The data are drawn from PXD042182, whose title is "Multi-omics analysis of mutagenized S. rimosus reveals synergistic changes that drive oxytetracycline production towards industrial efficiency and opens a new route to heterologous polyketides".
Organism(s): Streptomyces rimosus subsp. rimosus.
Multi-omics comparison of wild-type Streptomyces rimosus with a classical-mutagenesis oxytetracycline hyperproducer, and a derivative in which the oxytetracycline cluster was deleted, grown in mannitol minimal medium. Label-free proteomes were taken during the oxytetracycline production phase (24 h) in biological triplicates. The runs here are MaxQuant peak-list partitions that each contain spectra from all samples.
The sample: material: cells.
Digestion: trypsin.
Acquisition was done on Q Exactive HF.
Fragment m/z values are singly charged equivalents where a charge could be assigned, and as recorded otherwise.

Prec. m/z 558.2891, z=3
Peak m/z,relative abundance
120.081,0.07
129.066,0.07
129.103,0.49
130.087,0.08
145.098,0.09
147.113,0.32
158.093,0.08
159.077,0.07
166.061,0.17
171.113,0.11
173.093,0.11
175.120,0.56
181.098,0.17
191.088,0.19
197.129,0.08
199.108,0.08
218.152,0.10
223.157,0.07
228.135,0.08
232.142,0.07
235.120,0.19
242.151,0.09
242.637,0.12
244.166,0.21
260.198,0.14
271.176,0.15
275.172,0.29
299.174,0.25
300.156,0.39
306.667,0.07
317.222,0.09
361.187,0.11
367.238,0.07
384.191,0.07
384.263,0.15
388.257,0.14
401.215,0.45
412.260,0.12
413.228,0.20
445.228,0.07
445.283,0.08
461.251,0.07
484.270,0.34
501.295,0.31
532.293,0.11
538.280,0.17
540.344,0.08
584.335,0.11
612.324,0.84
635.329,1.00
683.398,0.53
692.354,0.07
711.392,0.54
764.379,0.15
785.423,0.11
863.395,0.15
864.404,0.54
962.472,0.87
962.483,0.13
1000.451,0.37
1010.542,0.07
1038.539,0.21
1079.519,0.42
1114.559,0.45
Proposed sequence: RQQAQVPTEPHPER
Match confidence: 99%
Other candidates: none close
Theoretical neutral mass: 1671.8441 Da
Intensity explained: 51%
Bonds covered: 9 of 13
Protein: Cell division protein SepF (sepF2, A0ABY3Z9D7)
Measured neutral mass: 1671.845 Da
Fragment matches: 158.093 [y1-NH3+], 171.113 [int(PT-CO)], 175.120 [y1+], 181.098 [int(PT-H2O)], 197.129 [int(VP)], 199.108 [int(PT)], 228.135 [int(QV)], 235.120 [int(PH)], 242.637 [b4++], 299.174 [int(AQV)], 306.667 [b5++], 384.191 [y3-NH3+], 401.215 [y3+], 413.228 [b3+], 484.270 [b4+], 538.280 [y4+], 612.324 [b5+], 635.329 [y5+], 683.398 [a6+], 711.392 [b6+], 764.379 [y6+], 962.472 [y8+], 1010.542 [a9+], 1038.539 [b9+]